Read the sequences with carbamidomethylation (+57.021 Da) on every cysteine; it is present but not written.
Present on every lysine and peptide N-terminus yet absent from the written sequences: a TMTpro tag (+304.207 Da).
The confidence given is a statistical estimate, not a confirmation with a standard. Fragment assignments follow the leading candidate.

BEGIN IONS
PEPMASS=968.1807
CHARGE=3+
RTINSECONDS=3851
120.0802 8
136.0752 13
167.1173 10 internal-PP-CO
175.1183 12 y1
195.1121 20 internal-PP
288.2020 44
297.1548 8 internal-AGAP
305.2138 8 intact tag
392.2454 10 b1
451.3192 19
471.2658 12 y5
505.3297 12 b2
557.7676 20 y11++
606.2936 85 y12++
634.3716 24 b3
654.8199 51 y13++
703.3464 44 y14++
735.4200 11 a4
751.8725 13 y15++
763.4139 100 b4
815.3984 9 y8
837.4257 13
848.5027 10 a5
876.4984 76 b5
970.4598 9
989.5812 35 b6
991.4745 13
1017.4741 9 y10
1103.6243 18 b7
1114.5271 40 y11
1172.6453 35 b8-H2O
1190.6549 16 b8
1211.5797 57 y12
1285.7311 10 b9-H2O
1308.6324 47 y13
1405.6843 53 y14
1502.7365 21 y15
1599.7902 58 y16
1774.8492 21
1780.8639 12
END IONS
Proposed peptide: SLEEILNSIPPPPPPAMTNEAGAPR
Conf.: near certain, 99%
Formula: C122[13C]7H209N31[15N]2O40S
Monoisotopic mass: 2901.5231 Da
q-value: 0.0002
Measured neutral mass: 2901.520 Da
Order not shown by the fragments: A16-M17, T18-E20, A21-P24

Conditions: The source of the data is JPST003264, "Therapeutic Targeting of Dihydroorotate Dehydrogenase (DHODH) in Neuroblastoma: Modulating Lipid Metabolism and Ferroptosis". Source species: Homo sapiens. Recorded for this sample: strain: SK-N-BE(2)C; material: cells; medium: DMEM with 10% fetal bovine serum; mixed conditions: Regorafenib vs DMSO vehicle, DHODH shRNA knockdown vs LacZ control; fraction: fraction 7. The digesting enzyme was trypsin. Instrument: Orbitrap Fusion Lumos; fragmentation: HCD.